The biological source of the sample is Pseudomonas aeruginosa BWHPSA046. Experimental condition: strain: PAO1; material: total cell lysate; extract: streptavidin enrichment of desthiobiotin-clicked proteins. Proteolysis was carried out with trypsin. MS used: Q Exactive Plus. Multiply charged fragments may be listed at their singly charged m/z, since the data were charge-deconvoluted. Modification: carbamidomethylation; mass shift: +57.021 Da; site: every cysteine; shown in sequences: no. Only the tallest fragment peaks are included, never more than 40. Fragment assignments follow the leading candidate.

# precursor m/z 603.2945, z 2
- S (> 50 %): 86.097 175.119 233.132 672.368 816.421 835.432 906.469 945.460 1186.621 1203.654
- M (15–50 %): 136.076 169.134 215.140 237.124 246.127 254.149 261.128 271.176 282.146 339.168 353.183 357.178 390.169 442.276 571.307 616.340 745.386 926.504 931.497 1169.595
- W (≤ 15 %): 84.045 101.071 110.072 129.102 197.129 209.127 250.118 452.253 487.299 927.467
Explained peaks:
y(1)	175.119
y(4)	487.299
y(5)	616.340
y(6)	745.386
y(7)	816.421
y(8)	945.460
b(2)	261.128
b(3)	390.169
b(2)-64	197.129
a(2)	233.132
immonium E-18	84.045
immonium L/I	86.097
immonium Q	101.071
Suggested sequence: M[+15.9949]LEAEELAQR (prob. 0.99)
Order not fixed by the main ion series: M1-L2, L7-Q9